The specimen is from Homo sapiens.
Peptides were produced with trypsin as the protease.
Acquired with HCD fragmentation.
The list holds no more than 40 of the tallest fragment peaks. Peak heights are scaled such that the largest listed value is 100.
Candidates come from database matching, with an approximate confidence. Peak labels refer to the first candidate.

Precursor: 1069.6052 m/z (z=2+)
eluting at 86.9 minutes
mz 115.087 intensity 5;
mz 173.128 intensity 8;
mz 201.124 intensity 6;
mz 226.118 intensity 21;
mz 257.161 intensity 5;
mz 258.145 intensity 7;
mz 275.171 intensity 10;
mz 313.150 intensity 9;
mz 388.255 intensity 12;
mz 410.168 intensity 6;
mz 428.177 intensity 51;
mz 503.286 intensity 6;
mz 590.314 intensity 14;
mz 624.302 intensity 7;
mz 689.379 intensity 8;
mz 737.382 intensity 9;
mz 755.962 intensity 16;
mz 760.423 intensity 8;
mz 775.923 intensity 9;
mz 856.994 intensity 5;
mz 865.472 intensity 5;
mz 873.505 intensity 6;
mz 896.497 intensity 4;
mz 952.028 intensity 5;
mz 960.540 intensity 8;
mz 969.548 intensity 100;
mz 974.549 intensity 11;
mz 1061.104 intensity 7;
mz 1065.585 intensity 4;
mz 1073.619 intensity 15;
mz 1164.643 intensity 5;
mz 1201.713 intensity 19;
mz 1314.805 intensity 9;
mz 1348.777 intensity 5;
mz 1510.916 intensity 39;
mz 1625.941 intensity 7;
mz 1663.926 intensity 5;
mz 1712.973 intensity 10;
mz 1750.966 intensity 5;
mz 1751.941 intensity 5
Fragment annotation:
y2 +QK: 275.171
y3 +L: 388.255
y4 +D: 503.286
y5 +S: 590.314
y6 +V: 689.379
y7 +A: 760.423
y8 +L: 873.505
y9 +T: 974.549
y10 +V: 1073.619
y11 +K: 1201.713
y12 +L: 1314.805
y14 +PV: 1510.916
y14^2+: 755.962
y15 +D: 1625.941
y16 +S: 1712.973
y16^2+: 856.994
y18^2+ +PQ: 969.548
b2 +SL: 201.124
b10: 1065.585
b17: 1750.966
y2-18: 257.161
y2-17: 258.145
y18-18^2+: 960.540
a2: 173.128
p-17^2+: 1061.104
internal-PQ: 226.118
internal-PQS: 313.150
internal-PQSD: 428.177
internal-PQSDPV: 624.302
Match: SLPQSDPVLKVTLAVSDLQK
Reliability: 0.99
Error: -1.7 ppm; Explained intensity: 87%; Taxon: Homo sapiens; Measured neutral mass: 2137.196 Da; Residues whose order the peaks leave open: S1-L2, P3-Q4, P7-V8, Q19-K20